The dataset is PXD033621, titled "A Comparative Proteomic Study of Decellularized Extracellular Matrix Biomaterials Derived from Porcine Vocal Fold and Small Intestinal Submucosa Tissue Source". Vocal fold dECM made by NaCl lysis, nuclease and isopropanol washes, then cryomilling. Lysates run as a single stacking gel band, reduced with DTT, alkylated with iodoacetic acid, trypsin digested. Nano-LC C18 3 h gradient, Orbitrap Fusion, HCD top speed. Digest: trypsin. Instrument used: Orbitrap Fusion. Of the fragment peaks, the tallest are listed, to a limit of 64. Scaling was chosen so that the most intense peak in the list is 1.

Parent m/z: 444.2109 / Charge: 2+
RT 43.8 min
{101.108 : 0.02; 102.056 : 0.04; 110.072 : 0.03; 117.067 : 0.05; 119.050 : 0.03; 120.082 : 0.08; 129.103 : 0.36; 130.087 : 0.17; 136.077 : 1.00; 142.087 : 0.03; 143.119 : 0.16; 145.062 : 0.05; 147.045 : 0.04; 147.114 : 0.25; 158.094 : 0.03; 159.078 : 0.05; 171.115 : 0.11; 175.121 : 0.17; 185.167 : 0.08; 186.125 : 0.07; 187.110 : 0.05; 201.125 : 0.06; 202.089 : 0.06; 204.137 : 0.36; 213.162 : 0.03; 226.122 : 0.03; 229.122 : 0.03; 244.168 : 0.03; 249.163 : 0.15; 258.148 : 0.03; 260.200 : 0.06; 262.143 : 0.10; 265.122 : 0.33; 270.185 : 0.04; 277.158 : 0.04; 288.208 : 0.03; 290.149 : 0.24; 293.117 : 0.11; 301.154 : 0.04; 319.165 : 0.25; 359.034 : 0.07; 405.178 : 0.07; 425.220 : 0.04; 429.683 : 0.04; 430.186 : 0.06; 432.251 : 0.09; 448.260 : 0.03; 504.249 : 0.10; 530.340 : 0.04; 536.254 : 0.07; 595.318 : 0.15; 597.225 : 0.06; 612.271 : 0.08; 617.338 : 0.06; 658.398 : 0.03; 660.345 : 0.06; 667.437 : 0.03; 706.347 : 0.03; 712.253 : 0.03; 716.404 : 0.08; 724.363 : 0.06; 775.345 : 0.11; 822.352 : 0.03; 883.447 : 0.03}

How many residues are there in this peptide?
Residues: 7.

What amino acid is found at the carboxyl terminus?
Lysine, symbol K.

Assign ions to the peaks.
y1 +K (147.11), y2 +G (204.14), y3 +D (319.17), y4 +L (432.25), y5 +Y (595.32), y6 +E (724.36), b2 +YE (293.12), y1-H2O (129.10), y1-NH3 (130.09), y2-H2O (186.13), y2-NH3 (187.11), y3-H2O (301.15), y6-H2O (706.35), a2 (265.12), internal-LD-CO (201.13), internal-LD (229.12), internal-YL-CO (249.16), internal-YL (277.16), imm K (101.11), imm E (102.06), imm Y (136.08)

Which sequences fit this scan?
YEYLDGK (0.99)